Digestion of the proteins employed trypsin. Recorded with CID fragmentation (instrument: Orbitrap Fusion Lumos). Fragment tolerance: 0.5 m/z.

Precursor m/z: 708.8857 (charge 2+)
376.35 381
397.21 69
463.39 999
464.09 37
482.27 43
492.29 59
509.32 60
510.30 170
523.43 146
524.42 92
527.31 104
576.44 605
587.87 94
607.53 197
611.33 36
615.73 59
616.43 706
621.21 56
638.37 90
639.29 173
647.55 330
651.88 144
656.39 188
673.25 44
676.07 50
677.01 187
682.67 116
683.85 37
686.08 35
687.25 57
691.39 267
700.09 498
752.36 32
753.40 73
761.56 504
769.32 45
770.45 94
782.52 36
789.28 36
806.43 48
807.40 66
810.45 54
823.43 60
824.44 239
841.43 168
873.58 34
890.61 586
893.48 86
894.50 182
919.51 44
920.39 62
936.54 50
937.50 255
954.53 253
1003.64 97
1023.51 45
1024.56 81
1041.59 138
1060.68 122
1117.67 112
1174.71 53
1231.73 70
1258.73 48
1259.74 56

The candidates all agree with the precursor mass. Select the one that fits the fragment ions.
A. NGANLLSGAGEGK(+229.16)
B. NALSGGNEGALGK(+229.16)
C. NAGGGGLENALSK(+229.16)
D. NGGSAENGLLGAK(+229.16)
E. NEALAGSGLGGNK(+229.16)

C
The b and y ion matches total 6 for A, 5 for B, 20 for C, 4 for D and 4 for E.

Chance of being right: 99%
Fragment matches: 376.35 y1, 397.21 b6-NH3, 463.39 y2, 509.32 b7-H2O, 510.30 b7-NH3, 527.31 b7, 576.44 y3, 587.87 y10++, 607.53 y11-H2O++, 616.43 y11++, 638.37 b8-H2O, 639.29 b8-NH3, 647.55 y4, 651.88 y12++, 656.39 b8, 700.09 p-H2O++, 752.36 b9-H2O, 753.40 b9-NH3, 761.56 y5, 770.45 b9, 823.43 b10-H2O, 824.44 b10-NH3, 841.43 b10, 873.58 y6-NH3, 890.61 y6, 936.54 b11-H2O, 937.50 b11-NH3, 954.53 b11, 1003.64 y7, 1023.51 b12-H2O, 1024.56 b12-NH3, 1041.59 b12, 1060.68 y8, 1117.67 y9, 1174.71 y10, 1231.73 y11